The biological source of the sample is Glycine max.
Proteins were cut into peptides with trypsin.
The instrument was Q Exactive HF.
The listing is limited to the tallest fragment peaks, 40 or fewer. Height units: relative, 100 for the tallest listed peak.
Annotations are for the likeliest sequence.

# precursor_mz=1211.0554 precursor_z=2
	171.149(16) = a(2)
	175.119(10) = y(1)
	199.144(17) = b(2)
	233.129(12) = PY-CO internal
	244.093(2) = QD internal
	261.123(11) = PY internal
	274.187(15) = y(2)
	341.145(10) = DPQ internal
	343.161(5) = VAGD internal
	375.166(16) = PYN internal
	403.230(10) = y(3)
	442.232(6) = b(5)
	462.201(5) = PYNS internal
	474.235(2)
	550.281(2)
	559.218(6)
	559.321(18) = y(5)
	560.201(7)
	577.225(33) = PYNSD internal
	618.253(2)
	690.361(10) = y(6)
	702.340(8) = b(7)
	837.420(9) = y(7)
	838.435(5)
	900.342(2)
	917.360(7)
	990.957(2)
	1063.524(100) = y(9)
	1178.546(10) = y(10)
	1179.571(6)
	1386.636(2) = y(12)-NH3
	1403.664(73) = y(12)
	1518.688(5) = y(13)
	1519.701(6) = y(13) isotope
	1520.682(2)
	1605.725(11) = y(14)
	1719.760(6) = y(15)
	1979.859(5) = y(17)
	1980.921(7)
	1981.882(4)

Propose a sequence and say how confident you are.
{"VVAGDPYNSDPQDPEFMGVEVR": "confident, 99%"}

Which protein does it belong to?
Magnesium-chelatase subunit ChlI, chloroplastic (CHLI, P93162), residues 138 to 159; number of other genes with the same peptide: 3.

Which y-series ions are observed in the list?
y1, y2, y3, y5, y6, y7, y9, y10, y12, y13, y14, y15 and y17.

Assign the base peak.
The peak at m/z 1063.524 is assigned to y(9), which represents the last 9 residues (PEFMGVEVR), charge 1+.

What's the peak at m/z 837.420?
What appears at m/z 837.420 is y(7), namely the last 7 residues (FMGVEVR), charge 1+.